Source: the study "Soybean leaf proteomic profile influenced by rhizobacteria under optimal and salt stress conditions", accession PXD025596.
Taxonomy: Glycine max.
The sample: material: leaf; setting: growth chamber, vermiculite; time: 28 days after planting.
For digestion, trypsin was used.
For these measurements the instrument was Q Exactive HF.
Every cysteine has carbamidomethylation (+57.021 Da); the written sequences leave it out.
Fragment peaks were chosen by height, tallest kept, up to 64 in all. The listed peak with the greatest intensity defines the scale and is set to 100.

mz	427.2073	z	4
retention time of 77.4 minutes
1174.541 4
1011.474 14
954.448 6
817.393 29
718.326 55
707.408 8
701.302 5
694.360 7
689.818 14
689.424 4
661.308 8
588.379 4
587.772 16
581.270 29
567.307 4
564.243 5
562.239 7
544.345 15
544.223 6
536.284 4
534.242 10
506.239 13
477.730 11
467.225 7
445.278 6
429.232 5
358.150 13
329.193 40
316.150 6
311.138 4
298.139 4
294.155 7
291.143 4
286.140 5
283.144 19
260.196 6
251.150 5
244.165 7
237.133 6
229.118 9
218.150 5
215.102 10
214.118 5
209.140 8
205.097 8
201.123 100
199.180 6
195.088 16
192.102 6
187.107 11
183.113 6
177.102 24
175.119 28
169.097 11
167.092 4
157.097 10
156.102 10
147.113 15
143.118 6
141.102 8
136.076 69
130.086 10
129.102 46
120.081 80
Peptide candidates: {"VDIGFYGHVHNYER": 0.99}
Calculated mass: 1704.8009 Da | Precursor mass error: -0.4 ppm | Backbone bonds with an ion: 11 of 13 | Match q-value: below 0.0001 | Measured neutral mass: 1704.800 Da | Order taken from the database: V1-D2, Y12-E13
Ion assignments: 120.081 = Imm-F, 136.076 = Imm-Y, 167.092 = int GH-28, 175.119 = y_1, 177.102 = int GF-28, 187.107 = a_2, 195.088 = int GH, 201.123 = int DI-28, 205.097 = int GF, 209.140 = int HV-28, 215.102 = b_2, 229.118 = int DI, 237.133 = int HV, 283.144 = int FY-28, 286.140 = int DIG, 294.155 = int GHV, 311.138 = int FY, 358.150 = int YGH, 467.225 = y_3, 477.730 = y_7(2+), 506.239 = y_8(2+), 564.243 = y_4-17, 581.270 = y_4, 587.772 = y_9(2+), 661.308 = y_10(2+), 689.818 = y_11(2+), 701.302 = y_5-17, 718.326 = y_5, 817.393 = y_6, 954.448 = y_7, 1011.474 = y_8, 1174.541 = y_9